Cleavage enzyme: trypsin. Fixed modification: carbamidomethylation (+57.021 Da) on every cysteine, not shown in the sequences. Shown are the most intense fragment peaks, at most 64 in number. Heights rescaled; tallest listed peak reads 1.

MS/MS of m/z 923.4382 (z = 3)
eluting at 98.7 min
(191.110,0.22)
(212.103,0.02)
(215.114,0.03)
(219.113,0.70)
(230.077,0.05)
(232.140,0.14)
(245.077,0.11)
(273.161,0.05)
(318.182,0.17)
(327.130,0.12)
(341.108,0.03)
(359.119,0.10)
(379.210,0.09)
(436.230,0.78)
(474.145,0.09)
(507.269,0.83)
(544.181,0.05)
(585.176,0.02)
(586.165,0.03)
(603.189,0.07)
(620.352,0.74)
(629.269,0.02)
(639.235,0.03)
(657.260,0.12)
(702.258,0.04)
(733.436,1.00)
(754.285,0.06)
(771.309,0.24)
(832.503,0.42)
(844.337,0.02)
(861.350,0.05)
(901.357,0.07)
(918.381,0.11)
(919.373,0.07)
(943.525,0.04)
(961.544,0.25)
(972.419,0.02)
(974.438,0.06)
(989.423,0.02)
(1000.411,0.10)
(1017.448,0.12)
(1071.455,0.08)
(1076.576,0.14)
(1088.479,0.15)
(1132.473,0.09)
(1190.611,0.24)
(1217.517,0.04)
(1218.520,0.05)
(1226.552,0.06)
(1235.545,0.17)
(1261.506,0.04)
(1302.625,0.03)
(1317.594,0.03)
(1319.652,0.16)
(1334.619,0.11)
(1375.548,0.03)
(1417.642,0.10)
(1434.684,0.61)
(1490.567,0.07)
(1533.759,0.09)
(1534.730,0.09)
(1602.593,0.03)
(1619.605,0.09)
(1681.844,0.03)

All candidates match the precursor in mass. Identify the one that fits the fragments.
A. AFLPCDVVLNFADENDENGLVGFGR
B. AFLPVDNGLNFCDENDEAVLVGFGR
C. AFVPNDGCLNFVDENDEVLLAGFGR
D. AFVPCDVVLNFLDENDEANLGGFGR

C, that is, AFVPNDGCLNFVDENDEVLLAGFGR. Matched ions (b and y): 4 for A, 4 for B, 20 for C and 5 for D.

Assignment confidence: 99%
Peak labels: 212.103 (internal-PN) | 215.114 (y2-17) | 219.113 (b2) | 230.077 (internal-ND) | 232.140 (y2) | 245.077 (internal-DE) | 318.182 (b3) | 327.130 (internal-PND) | 341.108 (internal-DEN-18) | 359.119 (internal-DEN) | 379.210 (y3) | 436.230 (y4) | 474.145 (internal-DEND) | 507.269 (y5) | 544.181 (internal-PNDGC) | 620.352 (y6) | 733.436 (y7) | 832.503 (y8) | 844.337 (b8-17) | 861.350 (b8) | 943.525 (y9-18) | 961.544 (y9) | 974.438 (b9) | 1071.455 (b10-17) | 1076.576 (y10) | 1088.479 (b10) | 1190.611 (y11) | 1218.520 (b11-17) | 1235.545 (b11) | 1302.625 (y12-17) | 1317.594 (b12-17) | 1319.652 (y12) | 1334.619 (b12) | 1417.642 (y13-17) | 1434.684 (y13) | 1533.759 (y14)